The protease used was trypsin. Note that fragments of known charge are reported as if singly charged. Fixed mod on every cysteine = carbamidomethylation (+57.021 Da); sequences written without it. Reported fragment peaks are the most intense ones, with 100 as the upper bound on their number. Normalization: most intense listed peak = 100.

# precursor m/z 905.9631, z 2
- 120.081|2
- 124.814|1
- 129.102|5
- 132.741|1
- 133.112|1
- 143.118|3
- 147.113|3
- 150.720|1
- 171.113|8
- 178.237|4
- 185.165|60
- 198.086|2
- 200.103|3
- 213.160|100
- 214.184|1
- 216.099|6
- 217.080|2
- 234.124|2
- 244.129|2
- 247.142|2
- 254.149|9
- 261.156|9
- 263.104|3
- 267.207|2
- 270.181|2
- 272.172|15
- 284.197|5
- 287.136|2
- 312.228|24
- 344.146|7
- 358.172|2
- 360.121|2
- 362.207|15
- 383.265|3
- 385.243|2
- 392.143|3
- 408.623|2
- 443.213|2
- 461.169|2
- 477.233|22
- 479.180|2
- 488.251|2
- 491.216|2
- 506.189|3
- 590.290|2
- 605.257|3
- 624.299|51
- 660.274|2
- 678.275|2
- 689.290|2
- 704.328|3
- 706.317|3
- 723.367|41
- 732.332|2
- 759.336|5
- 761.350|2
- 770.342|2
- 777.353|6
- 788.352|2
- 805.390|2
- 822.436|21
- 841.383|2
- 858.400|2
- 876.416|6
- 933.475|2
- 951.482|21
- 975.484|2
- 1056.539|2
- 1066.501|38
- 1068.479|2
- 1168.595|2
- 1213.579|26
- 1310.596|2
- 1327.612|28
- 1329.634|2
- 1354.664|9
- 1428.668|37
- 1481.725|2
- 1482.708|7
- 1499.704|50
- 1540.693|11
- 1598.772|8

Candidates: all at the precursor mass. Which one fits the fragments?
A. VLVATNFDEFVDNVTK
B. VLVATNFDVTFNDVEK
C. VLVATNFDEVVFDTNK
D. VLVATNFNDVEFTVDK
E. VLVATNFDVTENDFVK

VLVATNFDEVVFDTNK, labeled C. Matched b and y ions by option: 12 for A, 11 for B, 17 for C, 10 for D and 11 for E.

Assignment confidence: 0.99
Ions assigned: 213.160 is b2, 185.165 is a2, 624.299 is y5, 1499.704 is y13, 723.367 is y6, 1066.501 is y9, 1428.668 is y12, 1327.612 is y11, 1213.579 is y10, 312.228 is b3, 477.233 is y4, 951.482 is y8, 822.436 is y7, 362.207 is y3, 261.156 is y2, 1598.772 is y14, 171.113 is internal-VA, 344.146 is internal-DEV, 216.099 is internal-TN, 129.102 is y1-H2O, 284.197 is internal-LVA, 147.113 is y1, 143.118 is internal-VA-CO, 263.104 is internal-FD, 706.317 is y12-NH3²⁺, 506.189 is internal-NFDE, 383.265 is b4, 392.143 is internal-FDE, 385.243 is internal-LVAT, 287.136 is internal-ATN, 443.213 is internal-DEVV, 491.216 is internal-FDEV, 933.475 is y8-H2O, 244.129 is y2-NH3, 1310.596 is y11-NH3, 120.081 is imm. F, 198.086 is internal-TN-H2O, 247.142 is internal-VF, 217.080 is internal-DT